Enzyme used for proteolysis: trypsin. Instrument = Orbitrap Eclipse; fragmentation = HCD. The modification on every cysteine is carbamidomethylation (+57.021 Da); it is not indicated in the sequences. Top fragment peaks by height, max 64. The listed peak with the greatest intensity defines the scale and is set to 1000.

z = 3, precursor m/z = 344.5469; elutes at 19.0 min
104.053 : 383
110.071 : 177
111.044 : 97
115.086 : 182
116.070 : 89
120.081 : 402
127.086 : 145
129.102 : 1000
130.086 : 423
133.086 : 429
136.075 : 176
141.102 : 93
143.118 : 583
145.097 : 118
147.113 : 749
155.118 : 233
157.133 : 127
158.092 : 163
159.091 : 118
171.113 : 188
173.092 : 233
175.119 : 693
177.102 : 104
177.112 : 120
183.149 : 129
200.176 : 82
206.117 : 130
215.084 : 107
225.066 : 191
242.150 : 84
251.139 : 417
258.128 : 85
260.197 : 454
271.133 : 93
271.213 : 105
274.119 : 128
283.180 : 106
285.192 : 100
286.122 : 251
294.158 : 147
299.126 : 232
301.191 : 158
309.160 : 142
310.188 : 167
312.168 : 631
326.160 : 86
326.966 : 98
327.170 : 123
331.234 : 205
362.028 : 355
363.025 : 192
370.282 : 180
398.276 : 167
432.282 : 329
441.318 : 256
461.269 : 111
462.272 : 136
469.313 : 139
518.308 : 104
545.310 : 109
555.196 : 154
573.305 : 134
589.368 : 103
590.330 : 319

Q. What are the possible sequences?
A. KVGIAMTAIK (prob. 0.99)

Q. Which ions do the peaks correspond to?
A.
129.10 y1-H2O
147.11 y1
260.20 y2
130.09 y1-NH3
104.05 Imm-M
432.28 y4
441.32 a5
331.23 y3
370.28 a4
398.28 b4
469.31 b5
545.31 y5-H2O
285.19 b3
242.15 internal GIA
200.18 a2

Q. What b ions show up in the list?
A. b3, b4 and b5.

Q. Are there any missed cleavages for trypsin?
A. n = 1; after K1.